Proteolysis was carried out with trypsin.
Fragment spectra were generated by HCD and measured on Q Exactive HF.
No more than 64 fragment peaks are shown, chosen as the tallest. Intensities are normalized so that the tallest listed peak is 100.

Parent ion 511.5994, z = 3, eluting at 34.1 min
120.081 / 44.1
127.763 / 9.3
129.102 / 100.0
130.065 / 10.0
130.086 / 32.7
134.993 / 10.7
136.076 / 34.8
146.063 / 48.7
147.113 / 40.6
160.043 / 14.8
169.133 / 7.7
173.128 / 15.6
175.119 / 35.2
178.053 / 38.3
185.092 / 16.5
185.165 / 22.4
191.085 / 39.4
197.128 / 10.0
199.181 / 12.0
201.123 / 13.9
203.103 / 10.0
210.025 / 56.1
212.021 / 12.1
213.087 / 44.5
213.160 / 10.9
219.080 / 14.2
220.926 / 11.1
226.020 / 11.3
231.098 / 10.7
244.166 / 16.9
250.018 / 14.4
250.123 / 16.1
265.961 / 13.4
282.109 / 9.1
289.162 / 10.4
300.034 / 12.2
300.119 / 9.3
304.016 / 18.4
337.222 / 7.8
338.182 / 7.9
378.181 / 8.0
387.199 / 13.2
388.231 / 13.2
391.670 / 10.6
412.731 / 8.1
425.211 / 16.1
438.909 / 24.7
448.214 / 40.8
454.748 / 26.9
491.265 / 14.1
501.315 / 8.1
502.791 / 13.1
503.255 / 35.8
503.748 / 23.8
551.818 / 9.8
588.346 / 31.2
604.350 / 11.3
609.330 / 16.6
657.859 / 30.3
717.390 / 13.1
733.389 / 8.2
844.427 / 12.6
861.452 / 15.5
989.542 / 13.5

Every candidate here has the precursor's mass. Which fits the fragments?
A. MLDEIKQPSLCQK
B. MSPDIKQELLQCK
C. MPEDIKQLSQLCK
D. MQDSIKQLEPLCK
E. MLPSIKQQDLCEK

Answer: B (MSPDIKQELLQCK). Matched b and y ions per candidate: 4 for A, 12 for B, 3 for C, 2 for D and 1 for E.

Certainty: very strong, 99%
Marked peaks: 129.10 = y1-H2O, 130.09 = y1-NH3, 147.11 = y1, 191.09 = a2, 219.08 = b2, 250.12 = y2, 282.11 = int SPD-H2O, 300.12 = int SPD, 378.18 = y3, 438.91 = y11+++, 491.27 = y4, 551.82 = y9++, 604.35 = y5, 609.33 = y10++, 657.86 = y11++, 733.39 = y6, 844.43 = y7-NH3, 861.45 = y7, 989.54 = y8